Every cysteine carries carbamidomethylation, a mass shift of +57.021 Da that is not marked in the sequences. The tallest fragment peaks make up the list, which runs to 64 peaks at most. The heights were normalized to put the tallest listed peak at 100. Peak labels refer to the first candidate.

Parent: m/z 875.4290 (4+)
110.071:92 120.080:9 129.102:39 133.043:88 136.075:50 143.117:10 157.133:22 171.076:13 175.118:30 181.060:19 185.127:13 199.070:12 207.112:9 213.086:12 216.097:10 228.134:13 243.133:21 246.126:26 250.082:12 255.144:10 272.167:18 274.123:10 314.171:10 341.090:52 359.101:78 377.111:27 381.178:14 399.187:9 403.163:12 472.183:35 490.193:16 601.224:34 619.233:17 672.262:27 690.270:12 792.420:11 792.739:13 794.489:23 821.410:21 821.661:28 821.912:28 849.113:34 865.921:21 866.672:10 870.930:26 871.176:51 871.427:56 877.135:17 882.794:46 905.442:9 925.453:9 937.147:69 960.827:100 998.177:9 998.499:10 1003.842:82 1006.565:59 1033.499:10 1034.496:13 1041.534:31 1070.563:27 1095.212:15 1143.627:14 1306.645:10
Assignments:
m/z 175.12: y1
m/z 272.17: y2
m/z 1070.56: y9
m/z 925.45: y16^2
m/z 792.42: y21^3
m/z 849.11: y23^3
m/z 882.79: y24^3
m/z 937.15: y25^3
m/z 960.83: y26^3
m/z 1003.84: y27^3
m/z 1041.53: y28^3
m/z 821.41: y29^4
m/z 377.11: b3
m/z 490.19: b4
m/z 619.23: b5
m/z 690.27: b6
m/z 255.14: y2-NH3
m/z 794.49: y7-CH4SO
m/z 1006.57: y9-CH4SO
m/z 1143.63: y10-CH4SO
m/z 199.07: b2-H2O
m/z 359.10: b3-H2O
m/z 472.18: b4-H2O
m/z 601.22: b5-H2O
m/z 672.26: b6-H2O
m/z 870.93: p-H2O^4
m/z 871.18: p-NH3^4
m/z 213.09: int. PD
m/z 228.13: int. VQ
m/z 243.13: int. LE
m/z 246.13: int. CL-CO
m/z 274.12: int. CL
m/z 314.17: int. LEA
m/z 403.16: int. CLE
m/z 110.07: immonium H
m/z 133.04: immonium C(cam)
m/z 136.08: immonium Y
m/z 821.66: y29^4 M+1
m/z 821.91: y29^4 M+2
m/z 871.43: p-NH3^4 M+1
Putative peptide: ESCLEAYTGIVQGLKGDQENVHPDVM[+15.9949]LVQPR
Assignment confidence: 0.90
Lower-ranked matches: -
PTMs: oxidation on M26
Formula: C149H240N42O51S2
Monoisotopic mass: 3497.6919 Da
Bonds covered: 12 of 30
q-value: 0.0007
Species: Homo sapiens
Precursor neutral mass: 3497.687 Da
Residues the ladder does not order: E1-S2, G9-I10, V11-K15, G16-H22, P23-Q29

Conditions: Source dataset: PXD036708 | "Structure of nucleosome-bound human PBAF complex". The sample comes from Homo sapiens. The sample: strain: Expi293F; material: purified recombinant PBAF complex bound to acetylated nucleosome; treatment: DSS cross-linking with ADP-BeF3. Cleaved with trypsin. Instrument and fragmentation method: Q Exactive, HCD.